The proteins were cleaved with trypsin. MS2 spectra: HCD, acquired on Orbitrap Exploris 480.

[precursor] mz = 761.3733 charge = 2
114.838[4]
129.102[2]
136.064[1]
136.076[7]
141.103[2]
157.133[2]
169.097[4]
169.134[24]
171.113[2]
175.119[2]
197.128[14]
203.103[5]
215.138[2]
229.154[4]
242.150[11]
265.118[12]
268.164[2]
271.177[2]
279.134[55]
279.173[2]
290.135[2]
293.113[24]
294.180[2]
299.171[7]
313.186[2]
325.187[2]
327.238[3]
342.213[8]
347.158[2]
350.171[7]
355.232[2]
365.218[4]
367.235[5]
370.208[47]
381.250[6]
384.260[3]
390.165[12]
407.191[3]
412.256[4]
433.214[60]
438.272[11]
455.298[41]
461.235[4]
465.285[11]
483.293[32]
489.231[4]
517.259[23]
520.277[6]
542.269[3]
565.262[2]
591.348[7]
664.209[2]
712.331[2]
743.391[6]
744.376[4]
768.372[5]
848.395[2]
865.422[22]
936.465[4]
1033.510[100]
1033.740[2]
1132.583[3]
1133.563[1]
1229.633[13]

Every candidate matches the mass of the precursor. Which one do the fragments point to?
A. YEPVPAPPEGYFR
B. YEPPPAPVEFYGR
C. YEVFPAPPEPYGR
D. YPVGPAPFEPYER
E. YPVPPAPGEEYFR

A = YEPVPAPPEGYFR. Matches (b and y ions) = 13 for A, 6 for B, 3 for C, 1 for D and 1 for E.

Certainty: 99%
Peak annotations:
136.076 → imm Y
141.103 → internal-PA-CO
169.097 → internal-PA
169.134 → internal-PV-CO
175.119 → y1
197.128 → internal-PV
265.118 → a2
268.164 → internal-VPA
293.113 → b2
294.180 → internal-PVP
365.218 → internal-PVPA
390.165 → b3
433.214 → y7(2+)
489.231 → b4
517.259 → y9(2+)
542.269 → y4
768.372 → y6
848.395 → y7-NH3
865.422 → y7
936.465 → y8
1033.510 → y9
1132.583 → y10
1229.633 → y11